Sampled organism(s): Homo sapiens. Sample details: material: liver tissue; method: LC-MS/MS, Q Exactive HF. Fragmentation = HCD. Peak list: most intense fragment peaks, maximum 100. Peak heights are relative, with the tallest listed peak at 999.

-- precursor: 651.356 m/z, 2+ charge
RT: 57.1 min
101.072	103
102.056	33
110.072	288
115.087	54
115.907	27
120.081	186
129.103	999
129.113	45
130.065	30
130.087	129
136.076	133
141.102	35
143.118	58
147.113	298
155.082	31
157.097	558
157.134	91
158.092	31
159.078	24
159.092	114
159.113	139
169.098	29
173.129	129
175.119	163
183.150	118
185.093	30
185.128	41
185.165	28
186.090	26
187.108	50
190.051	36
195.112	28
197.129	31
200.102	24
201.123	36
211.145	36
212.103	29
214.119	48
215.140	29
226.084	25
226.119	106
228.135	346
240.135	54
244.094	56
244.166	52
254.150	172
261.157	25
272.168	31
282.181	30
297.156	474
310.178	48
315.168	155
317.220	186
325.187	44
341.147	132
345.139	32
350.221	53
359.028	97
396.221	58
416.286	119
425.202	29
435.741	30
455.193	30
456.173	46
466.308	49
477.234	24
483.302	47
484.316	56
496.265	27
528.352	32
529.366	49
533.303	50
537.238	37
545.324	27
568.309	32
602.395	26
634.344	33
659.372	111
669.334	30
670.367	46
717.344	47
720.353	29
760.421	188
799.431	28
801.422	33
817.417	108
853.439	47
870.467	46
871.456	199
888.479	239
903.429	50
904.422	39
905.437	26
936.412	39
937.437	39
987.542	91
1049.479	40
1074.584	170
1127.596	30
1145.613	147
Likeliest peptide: (+43.01)-IASVQTNEVGLK
How sure: firm
Molecular formula: C55H96N16O20
Calculated monoisotopic mass: 1300.6987 Da
Matched intensity: 56%
Protein match: Carbamoyl-phosphate synthase [ammonia], mitochondrial (CPS1, P31327)
Neutral mass: 1300.697 Da
Stretches of unproven order: G10-L11
Marked peaks:
- y1, 147.113
- y3, 317.220
- y4, 416.286
- y5, 545.324
- y6, 659.372
- y7, 760.421
- y8, 888.479
- y9, 987.542
- y10, 1074.584
- y11, 1145.613
- b1, 157.097
- b2, 228.135
- b3, 315.168
- y1-NH3, 130.087
- y8-H2O, 870.467
- y8-NH3, 871.456
- y8-H2O^2, 435.741
- y11-H2O, 1127.596
- b3-H2O, 297.156
- b4-H2O, 396.221
- a1, 129.103
- internal AS, 159.078
- internal SV-CO, 159.113
- internal SV-H2O, 169.098
- internal SV, 187.108
- internal NE-H2O, 226.084
- internal NE, 244.094
- internal TNE, 345.139
- immonium Q, 101.072
- immonium E, 102.056